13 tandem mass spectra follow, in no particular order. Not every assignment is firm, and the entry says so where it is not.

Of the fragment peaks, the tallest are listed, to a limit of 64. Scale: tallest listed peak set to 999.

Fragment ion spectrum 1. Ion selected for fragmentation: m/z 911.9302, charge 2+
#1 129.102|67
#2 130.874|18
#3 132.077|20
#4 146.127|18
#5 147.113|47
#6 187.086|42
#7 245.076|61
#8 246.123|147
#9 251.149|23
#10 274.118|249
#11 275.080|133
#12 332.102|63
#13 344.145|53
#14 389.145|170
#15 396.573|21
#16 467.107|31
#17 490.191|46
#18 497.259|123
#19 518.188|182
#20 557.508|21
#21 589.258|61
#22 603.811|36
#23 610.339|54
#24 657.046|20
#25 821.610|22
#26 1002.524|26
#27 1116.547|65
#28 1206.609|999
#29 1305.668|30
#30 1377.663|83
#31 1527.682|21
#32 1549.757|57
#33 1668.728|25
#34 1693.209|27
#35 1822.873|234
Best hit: SWDEVPESVRNTFEK
Estimated confidence: good, 90%
Modifications: none
Chemical formula: C80H119N21O28
Monoisotopic mass: 1821.8533 Da
Annotation:
129.10  y1-18
147.11  y1
245.08  int(DE)
246.12  a2
274.12  b2
344.15  int(DEV)
389.15  b3
490.19  a4
518.19  b4
603.81  y10(2+)
1206.61  y10
1305.67  y11
1549.76  y13

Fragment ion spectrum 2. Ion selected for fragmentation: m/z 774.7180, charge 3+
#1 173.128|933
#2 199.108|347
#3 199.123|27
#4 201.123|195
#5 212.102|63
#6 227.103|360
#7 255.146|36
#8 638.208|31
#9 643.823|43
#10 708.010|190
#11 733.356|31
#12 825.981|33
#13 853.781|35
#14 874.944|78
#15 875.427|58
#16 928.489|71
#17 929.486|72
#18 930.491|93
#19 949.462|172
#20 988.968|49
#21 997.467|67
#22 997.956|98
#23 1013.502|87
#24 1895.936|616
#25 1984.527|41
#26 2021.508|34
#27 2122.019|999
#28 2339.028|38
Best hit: TVPEFTVSREC(cam)EDIIRQDK
Estimated confidence: tentative, 60%
Annotation:
173.13  a2
199.11  int(PE-28)
201.12  b2
227.10  int(PE)
708.01  y17(3+)
874.94  y14(2+)
1895.94  y15
2122.02  y17

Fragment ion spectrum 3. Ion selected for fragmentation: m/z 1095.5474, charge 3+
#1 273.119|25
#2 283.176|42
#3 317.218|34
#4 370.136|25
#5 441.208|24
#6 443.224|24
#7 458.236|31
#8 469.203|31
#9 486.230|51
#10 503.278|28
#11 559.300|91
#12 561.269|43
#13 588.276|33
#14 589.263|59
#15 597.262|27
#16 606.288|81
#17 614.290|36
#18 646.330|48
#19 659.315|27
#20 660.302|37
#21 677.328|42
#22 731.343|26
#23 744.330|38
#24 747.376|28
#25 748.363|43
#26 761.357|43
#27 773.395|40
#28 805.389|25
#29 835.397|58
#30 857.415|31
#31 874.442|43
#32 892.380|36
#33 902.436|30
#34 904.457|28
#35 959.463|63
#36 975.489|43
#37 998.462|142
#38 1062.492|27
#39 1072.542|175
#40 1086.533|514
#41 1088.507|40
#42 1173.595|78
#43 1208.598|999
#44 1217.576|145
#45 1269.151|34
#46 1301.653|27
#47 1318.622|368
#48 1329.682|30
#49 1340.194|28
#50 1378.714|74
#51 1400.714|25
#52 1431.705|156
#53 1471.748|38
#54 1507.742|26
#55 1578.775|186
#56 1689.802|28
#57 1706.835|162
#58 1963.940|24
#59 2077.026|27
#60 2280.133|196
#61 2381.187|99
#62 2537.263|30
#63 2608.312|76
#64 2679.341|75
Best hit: AYGTNVAAGVTPGKGGQTFEGIPIYSNMADAVK
Estimated confidence: good, 90%
Modifications: none
Chemical formula: C145H226N38O47S
Monoisotopic mass: 3283.6183 Da
Annotation:
273.12  int(GTN)
283.18  int(PGK)
317.22  y3
503.28  y5
588.28  b6-18
589.26  b6-17
606.29  b6
659.32  b7-18
660.30  b7-17
677.33  b7
731.34  b8-17
748.36  b8
805.39  b9
835.40  y8
904.46  b10
998.46  y9
1208.60  y11
1269.15  b26(2+)
1340.19  y27(2+)
1378.71  y13
1507.74  y14
1963.94  b21
2077.03  b22
2280.13  y22
2381.19  y23
2537.26  b26
2608.31  y26
2679.34  y27

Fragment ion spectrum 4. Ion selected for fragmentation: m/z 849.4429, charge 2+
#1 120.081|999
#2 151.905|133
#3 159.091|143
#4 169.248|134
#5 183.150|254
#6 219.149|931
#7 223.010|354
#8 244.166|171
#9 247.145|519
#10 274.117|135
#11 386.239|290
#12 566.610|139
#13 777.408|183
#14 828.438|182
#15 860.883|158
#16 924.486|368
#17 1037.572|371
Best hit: VFADDLLFIYDAAPK
Estimated confidence: good, 90%
Modifications: none
Chemical formula: C82H120N16O23
Monoisotopic mass: 1696.8712 Da
Annotation:
120.08  F immonium
219.15  a2
244.17  y2
247.15  b2
386.24  y4
777.41  y7
924.49  y8
1037.57  y9

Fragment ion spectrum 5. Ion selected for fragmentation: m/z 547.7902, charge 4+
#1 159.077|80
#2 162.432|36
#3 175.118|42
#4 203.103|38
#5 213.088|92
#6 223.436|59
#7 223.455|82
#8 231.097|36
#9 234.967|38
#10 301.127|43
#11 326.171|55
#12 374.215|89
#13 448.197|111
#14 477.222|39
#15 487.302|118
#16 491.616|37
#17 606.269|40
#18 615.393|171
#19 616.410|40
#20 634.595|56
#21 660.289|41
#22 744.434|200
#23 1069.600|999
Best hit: TGFYHIAVTEPDIEKLAQR
Estimated confidence: good, 90%
Modifications: none
Chemical formula: C99H154N26O30
Monoisotopic mass: 2187.1324 Da
Annotation:
159.08  b2
175.12  y1
203.10  int(TE-28)
213.09  int(PD)
231.10  int(TE)
301.13  int(YH)
326.17  int(PDI)
374.22  y3
448.20  int(FYH)
487.30  y4
606.27  b5
615.39  y5
744.43  y6
1069.60  y9

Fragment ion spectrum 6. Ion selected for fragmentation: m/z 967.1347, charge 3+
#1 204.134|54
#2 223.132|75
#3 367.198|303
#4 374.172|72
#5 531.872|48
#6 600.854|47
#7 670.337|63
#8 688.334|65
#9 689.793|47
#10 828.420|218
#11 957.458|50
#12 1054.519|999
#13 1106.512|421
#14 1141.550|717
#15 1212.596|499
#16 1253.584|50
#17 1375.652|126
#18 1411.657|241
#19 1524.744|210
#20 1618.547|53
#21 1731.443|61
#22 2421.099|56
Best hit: KAMIEAFEDAFTGLYASPEFSQVYGK
Estimated confidence: good, 90%
Modifications: none
Chemical formula: C134H195N29O41S
Monoisotopic mass: 2898.3786 Da
Annotation:
204.13  y2
367.20  y3
374.17  int(MIE)
688.33  y12(2+)
828.42  y7
957.46  y8
1054.52  y9
1106.51  b10
1141.55  y10
1212.60  y11
1253.58  b11
1375.65  y12
1411.66  b13
1524.74  b14

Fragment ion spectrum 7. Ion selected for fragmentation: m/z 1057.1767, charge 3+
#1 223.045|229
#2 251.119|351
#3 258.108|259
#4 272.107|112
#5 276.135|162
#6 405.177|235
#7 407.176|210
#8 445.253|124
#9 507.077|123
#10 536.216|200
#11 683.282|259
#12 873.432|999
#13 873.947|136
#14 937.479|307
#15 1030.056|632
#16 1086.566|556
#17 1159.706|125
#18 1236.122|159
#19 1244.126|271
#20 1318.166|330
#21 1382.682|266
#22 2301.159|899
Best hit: MFQEFWENAIKPAGEALQRGEYENGVR
Estimated confidence: good, 90%
Modifications: none
Chemical formula: C141H209N39O43S
Monoisotopic mass: 3168.5087 Da
Annotation:
251.12  a2
258.11  int(QE)
276.14  int(FQ)
405.18  int(FQE)
407.18  b3
445.25  y4
536.22  b4
683.28  b5
873.43  y16(2+)
937.48  y17(2+)
1086.57  y20(2+)
1244.13  y22(2+)
2301.16  y21

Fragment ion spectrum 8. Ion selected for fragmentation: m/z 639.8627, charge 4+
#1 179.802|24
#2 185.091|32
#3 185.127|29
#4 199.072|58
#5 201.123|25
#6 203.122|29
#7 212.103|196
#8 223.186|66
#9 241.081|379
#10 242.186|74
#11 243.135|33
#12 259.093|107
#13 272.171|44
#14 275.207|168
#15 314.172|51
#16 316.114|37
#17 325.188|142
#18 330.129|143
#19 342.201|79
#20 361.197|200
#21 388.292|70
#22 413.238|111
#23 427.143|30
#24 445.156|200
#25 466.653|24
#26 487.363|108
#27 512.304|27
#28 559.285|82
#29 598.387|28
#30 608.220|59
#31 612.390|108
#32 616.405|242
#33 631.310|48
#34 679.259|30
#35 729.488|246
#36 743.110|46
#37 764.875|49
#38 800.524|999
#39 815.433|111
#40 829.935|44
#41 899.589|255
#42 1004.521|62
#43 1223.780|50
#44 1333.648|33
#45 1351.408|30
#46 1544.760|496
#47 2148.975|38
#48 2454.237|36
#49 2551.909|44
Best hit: (ac)-SEADYAKTTKPVPNIVALEVLKK
Estimated confidence: firm, 99%
Modifications: acetylation on the N-terminus
Chemical formula: C116H194N28O36
Monoisotopic mass: 2555.4211 Da
Annotation:
185.13  int(AL)
212.10  int(PN)
241.08  b2-18
242.19  int(LK)
243.14  int(LE)
259.09  b2
275.21  y2
314.17  int(ALE)
316.11  int(EAD)
325.19  int(PNI)
330.13  b3
342.20  int(LEV)
388.29  y3
413.24  int(VALE)
427.14  b4-18
445.16  b4
487.36  y4
598.39  y5-18
608.22  b5
612.39  y11(2+)
616.41  y5
679.26  b6
729.49  y6
743.11  y20(3+)
800.52  y7
899.59  y8
1223.78  y11
1544.76  b14

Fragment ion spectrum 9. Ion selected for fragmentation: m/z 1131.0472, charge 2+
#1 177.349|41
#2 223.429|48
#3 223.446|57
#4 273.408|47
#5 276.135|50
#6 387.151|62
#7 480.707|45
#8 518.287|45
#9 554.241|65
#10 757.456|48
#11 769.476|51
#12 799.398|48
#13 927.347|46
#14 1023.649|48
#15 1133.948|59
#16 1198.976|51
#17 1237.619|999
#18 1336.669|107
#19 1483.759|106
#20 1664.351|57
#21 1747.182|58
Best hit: LFQEEMFVPILC(cam)VTDYEK
Estimated confidence: tentative, 60%
Annotation:
276.14  int(FQ)
387.15  int(QEE)
554.24  y4
799.40  y13-17(2+)
1237.62  y10
1336.67  y11
1483.76  y12

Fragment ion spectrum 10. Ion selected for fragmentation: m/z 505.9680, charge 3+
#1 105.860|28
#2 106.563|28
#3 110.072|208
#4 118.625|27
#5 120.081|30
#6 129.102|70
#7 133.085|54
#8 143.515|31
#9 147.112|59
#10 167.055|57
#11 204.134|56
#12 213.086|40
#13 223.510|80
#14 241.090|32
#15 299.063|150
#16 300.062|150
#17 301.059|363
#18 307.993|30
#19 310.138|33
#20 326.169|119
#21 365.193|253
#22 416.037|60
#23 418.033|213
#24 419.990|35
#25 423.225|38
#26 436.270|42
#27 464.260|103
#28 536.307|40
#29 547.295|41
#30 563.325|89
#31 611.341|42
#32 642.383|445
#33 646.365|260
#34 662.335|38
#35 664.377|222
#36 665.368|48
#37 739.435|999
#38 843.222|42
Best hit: VGAHVVTLPPDILGK
Estimated confidence: firm, 99%
Modifications: none
Chemical formula: C70H118N18O19
Monoisotopic mass: 1514.8821 Da
Annotation:
110.07  H immonium
129.10  a2
147.11  y1
204.13  y2
213.09  int(PD)
310.14  int(PPD)
326.17  int(PDI)
365.19  b4
423.23  int(LPPD)
464.26  b5
536.31  int(PPDIL)
563.33  b6
642.38  y6
646.37  b7-18
664.38  b7
739.44  y7

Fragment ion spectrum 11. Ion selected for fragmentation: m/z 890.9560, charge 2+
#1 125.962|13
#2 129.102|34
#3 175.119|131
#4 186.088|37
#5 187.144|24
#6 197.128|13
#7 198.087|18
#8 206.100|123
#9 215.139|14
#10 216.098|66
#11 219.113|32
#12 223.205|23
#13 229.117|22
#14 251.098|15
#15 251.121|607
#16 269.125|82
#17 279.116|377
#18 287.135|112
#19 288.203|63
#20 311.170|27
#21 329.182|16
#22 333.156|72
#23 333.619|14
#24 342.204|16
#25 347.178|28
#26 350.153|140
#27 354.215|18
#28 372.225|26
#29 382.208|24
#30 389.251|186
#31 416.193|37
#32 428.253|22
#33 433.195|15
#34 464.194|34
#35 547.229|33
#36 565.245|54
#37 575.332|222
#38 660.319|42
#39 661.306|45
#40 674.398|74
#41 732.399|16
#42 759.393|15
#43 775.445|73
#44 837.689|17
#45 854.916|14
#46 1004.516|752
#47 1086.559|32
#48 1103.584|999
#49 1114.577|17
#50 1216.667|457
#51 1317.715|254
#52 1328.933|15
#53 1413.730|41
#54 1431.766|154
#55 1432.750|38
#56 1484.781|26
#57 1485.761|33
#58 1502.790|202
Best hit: MFANTLVDNTVWTLR
Estimated confidence: firm, 99%
Modifications: none
Chemical formula: C80H125N21O23S
Monoisotopic mass: 1779.8978 Da
Annotation:
175.12  y1
186.09  int(AN)
187.14  int(TL-28)
197.13  int(TL-18)
198.09  int(NT-18)
215.14  int(TL)
216.10  int(NT)
219.11  int(FA)
251.12  a2
269.13  int(ANT-18)
279.12  b2
287.14  int(ANT)
288.20  y2
311.17  int(NTL-18)
329.18  int(NTL)
333.16  int(FAN)
350.15  b3
372.23  y3-17
389.25  y3
428.25  int(NTLV)
464.19  b4
547.23  b5-18
565.25  b5
575.33  y4
660.32  b6-18
661.31  b6-17
674.40  y5
759.39  b7-18
775.45  y6
1004.52  y8
1086.56  y9-17
1103.58  y9
1216.67  y10
1317.72  y11
1431.77  y12
1484.78  y13-18
1485.76  y13-17
1502.79  y13

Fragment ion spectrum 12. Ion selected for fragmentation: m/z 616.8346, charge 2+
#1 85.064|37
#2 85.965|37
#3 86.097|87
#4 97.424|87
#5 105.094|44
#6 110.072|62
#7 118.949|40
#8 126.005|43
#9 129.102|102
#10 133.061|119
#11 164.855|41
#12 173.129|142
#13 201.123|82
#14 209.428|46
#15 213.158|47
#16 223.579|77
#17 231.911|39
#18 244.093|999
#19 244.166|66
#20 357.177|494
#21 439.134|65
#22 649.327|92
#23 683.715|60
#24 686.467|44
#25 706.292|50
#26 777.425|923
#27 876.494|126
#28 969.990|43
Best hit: DQIVPTEFRK
Estimated confidence: good, 90%
Modifications: none
Chemical formula: C55H89N15O17
Monoisotopic mass: 1231.6561 Da
Annotation:
86.10  L/I immonium
129.10  y1-18
213.16  int(IV)
244.09  b2
357.18  b3
777.43  y6
876.49  y7

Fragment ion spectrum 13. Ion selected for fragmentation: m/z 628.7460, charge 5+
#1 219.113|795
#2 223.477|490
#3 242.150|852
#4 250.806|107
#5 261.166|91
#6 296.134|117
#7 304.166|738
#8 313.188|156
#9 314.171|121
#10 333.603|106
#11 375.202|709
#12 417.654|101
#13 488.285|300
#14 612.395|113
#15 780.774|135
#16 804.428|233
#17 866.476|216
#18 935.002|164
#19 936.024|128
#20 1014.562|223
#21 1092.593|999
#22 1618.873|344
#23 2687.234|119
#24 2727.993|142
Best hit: GVFALGALAELASAHIAVNELPVRHDEIAR
Estimated confidence: good, 90%
Modifications: none
Chemical formula: C140H227N41O41
Monoisotopic mass: 3138.6938 Da
Annotation:
219.11  int(FA)
242.15  int(ALG)
296.13  int(SAH)
304.17  b3
313.19  int(ALGA)
314.17  int(LAE)
375.20  b4
488.29  b5
804.43  y22(3+)
866.48  y15(2+)
935.00  y16(2+)
1092.59  y9
1618.87  y14

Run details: Sample origin: Nitrososphaera viennensis EN76. The protein sample was treated with trypsin for digestion. Acquisition was done on Q Exactive Plus. Fragment peaks have been charge-reduced to 1+ wherever their charge could be determined.